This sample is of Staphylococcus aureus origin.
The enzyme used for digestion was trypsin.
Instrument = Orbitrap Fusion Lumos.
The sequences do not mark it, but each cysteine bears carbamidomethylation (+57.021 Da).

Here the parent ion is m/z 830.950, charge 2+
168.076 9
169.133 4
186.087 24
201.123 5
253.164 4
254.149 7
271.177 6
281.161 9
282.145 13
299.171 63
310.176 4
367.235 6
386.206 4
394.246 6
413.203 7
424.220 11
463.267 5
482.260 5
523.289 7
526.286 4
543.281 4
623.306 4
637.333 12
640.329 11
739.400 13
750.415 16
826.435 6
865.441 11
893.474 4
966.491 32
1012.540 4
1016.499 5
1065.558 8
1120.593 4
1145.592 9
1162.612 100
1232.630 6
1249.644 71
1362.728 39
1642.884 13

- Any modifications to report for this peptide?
  Modifications to report: none.

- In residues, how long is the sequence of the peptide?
  Its length is 15 residues.

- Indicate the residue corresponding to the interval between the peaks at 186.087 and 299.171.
  Gap of 113.084 observed, consistent with residue mass 113.084 for leucine or isoleucine (L/I).

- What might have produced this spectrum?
  QGIISPVTDLNVNYK
Confidence: 0.99

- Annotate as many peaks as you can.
  168.076 is b2-H2O | 186.087 is b2 | 201.123 is internal IS | 271.177 is a3 | 281.161 is b3-H2O | 282.145 is b3-NH3 | 299.171 is b3 | 310.176 is y2 | 394.246 is b4-H2O | 413.203 is internal PVTD | 424.220 is y3 | 482.260 is b5-NH3 | 523.289 is y4 | 526.286 is internal PVTDL | 637.333 is y5 | 640.329 is internal PVTDLN | 750.415 is y6 | 865.441 is y7 | 893.474 is b9-H2O | 966.491 is y8 | 1065.558 is y9 | 1120.593 is b11-H2O | 1145.592 is y10-NH3 | 1162.612 is y10 | 1249.644 is y11 | 1362.728 is y12

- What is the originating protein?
  4-hydroxybenzoyl-CoA thioesterase family active site protein (E1948_06720, A0A518QCL3), residues 51 to 65 (shared; other genes: 5).

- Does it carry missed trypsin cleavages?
  Missed sites: 0.